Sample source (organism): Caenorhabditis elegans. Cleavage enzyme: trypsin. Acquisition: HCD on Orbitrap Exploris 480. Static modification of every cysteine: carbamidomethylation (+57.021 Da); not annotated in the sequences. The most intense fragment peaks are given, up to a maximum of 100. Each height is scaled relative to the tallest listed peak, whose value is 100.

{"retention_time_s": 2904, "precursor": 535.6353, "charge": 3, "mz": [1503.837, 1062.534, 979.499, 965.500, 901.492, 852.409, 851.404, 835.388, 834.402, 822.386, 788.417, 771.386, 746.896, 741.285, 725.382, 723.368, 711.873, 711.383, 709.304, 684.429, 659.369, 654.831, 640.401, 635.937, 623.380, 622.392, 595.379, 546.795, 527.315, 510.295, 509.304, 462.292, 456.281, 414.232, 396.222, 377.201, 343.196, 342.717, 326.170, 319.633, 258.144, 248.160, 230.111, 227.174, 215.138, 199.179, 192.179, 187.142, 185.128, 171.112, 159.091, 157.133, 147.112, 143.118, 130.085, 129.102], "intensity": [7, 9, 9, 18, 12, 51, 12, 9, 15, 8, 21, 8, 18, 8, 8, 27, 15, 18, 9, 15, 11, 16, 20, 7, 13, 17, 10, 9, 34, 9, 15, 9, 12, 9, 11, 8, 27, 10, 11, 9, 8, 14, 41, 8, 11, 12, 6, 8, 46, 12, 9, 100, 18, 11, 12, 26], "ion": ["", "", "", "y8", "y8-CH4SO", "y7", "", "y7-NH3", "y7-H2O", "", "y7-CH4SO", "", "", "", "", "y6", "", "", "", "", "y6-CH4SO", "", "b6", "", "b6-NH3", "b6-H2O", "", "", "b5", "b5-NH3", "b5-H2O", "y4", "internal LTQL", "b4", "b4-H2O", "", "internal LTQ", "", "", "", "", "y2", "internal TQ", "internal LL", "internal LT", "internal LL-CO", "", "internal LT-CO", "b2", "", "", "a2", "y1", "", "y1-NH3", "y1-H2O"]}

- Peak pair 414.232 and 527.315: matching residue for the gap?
  With a residue mass of 113.084, leucine or isoleucine (L/I) matches the gap of 113.083.

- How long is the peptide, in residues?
  A total of 14 residues.

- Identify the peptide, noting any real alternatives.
  1. ALTQLLIENM(ox)TLTK	very strong

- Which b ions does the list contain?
  b2, b4, b5 and b6.